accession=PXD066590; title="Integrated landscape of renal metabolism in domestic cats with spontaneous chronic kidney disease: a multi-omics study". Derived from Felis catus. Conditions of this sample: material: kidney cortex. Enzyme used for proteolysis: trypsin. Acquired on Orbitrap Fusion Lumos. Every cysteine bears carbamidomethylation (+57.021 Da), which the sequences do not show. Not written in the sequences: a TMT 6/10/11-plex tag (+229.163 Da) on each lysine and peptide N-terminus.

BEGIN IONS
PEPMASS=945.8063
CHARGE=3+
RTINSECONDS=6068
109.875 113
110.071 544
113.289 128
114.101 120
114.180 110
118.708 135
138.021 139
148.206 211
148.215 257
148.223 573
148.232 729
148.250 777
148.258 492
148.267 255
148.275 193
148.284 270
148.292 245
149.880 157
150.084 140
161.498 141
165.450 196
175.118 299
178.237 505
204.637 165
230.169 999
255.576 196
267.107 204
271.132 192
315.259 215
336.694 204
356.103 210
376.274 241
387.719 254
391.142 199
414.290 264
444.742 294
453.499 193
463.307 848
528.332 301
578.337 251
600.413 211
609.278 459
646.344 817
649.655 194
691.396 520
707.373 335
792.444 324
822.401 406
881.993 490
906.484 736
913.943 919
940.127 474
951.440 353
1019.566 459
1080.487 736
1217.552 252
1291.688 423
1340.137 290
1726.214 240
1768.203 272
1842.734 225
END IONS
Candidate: LANYTNLSQGVVEHEEDEDSK - 99%
Modifications: only the fixed ones | Intensity explained: 43% | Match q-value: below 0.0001 | Protein match: Solute carrier family 12 member 7 (SLC12A7, A0ABI7VQ49) | Protein positions: 111-131
Annotated peaks: 230.169: whole tag, 463.307: y2, 1080.487: y7, 906.484: b6, 110.071: imm. H, 691.396: b4, 940.127: p-NH3^3, 1019.566: b7, 609.278: y8^2, 1291.688: b10, 822.401: y5, 951.440: y6, 707.373: y4, 792.444: b5, 528.332: b3, 414.290: b2, 1217.552: y8, 578.337: y3, 376.274: y1, 315.259: a1